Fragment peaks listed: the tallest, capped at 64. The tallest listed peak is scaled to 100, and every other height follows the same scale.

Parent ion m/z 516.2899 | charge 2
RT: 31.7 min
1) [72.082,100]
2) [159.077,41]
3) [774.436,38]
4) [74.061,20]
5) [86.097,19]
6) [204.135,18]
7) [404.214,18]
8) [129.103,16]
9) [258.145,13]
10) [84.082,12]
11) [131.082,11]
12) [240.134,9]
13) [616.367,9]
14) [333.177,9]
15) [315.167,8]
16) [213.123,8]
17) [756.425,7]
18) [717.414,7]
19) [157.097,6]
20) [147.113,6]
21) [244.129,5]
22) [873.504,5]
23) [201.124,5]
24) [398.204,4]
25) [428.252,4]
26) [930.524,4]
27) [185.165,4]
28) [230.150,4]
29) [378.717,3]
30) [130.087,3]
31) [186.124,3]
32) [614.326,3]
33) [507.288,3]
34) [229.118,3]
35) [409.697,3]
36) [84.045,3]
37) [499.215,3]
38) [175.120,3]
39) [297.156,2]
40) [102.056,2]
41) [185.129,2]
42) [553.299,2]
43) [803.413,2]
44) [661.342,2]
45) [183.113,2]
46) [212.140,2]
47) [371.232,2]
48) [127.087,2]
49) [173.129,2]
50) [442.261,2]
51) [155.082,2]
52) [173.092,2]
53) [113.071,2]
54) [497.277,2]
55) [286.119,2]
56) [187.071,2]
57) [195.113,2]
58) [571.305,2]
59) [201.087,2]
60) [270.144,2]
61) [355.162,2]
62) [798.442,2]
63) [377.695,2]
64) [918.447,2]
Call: TGVGTVIAEGK (99%)
Mods: none | Share of listed intensity explained: 87% | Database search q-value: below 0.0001 | Species: Paracoccus denitrificans | Observed mass: 1030.565 Da | Residues whose order the peaks leave open: V6-I7
Marked peaks: 72.082 = imm V; 74.061 = a1; 84.045 = imm E-H2O; 84.082 = imm K-NH3; 86.097 = imm L/I; 102.056 = imm E; 129.103 = y1-H2O; 130.087 = y1-NH3; 131.082 = a2; 147.113 = y1; 157.097 = int GV; 159.077 = b2; 173.092 = int AE-CO; 173.129 = int TV-CO; 183.113 = int TV-H2O; 185.129 = int IA; 186.124 = y2-H2O; 187.071 = int EG; 201.087 = int AE; 201.124 = int TV; 204.135 = y2; 230.150 = a3; 240.134 = b3-H2O; 258.145 = b3; 297.156 = b4-H2O; 315.167 = b4; 333.177 = y3; 371.232 = int GTVI; 378.717 = y8-H2O++; 398.204 = b5-H2O; 404.214 = y4; 428.252 = y9-H2O++; 497.277 = b6-H2O; 507.288 = precursor-H2O++; 616.367 = y6; 717.414 = y7; 756.425 = y8-H2O; 774.436 = y8; 873.504 = y9; 930.524 = y10

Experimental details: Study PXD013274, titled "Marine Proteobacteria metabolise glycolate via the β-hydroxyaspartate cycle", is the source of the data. The analysed material came from Paracoccus denitrificans PD1222. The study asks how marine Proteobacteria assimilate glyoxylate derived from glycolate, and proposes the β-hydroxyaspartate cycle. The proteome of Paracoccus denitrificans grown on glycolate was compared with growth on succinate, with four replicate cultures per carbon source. Recorded for this sample: strain: PD1222; material: cells; time: mid-exponential phase; extract: SDS lysate, tryptic peptides (SP3). Protein digestion was performed with trypsin. Tandem mass spectra were obtained on Q Exactive.